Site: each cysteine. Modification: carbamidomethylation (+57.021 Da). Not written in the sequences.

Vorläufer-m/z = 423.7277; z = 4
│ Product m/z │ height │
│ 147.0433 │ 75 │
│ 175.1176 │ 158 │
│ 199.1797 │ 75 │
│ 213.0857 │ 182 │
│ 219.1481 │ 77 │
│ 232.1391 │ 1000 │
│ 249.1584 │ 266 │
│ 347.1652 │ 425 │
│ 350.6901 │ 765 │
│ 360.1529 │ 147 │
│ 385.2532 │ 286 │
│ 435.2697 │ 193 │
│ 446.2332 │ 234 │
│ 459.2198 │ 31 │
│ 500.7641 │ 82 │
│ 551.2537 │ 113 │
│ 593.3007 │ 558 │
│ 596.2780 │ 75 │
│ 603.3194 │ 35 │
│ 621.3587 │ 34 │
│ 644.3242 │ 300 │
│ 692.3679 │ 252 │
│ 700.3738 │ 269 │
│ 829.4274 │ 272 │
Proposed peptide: YIKPDFVHVFVDGR
Match confidence: near certain
Runners-up: none
Molecular formula: C81H118N20O20 | Theoretical neutral mass: 1690.8831 Da | Intensity explained: 67% | Neutral mass: 1690.882 Da
Peak assignments:
175.1176	y_1
213.0857	internal PD
232.1391	y_2
249.1584	a_2
347.1652	y_3
360.1529	internal PDF
446.2332	y_4
459.2198	internal PDFV
500.7641	b_8^2+
593.3007	y_5
596.2780	internal PDFVH
644.3242	y_11^2+
692.3679	y_6
829.4274	y_7

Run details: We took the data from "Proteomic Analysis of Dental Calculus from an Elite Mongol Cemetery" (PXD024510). Digestion protease: trypsin. MS/MS acquired on Q Exactive.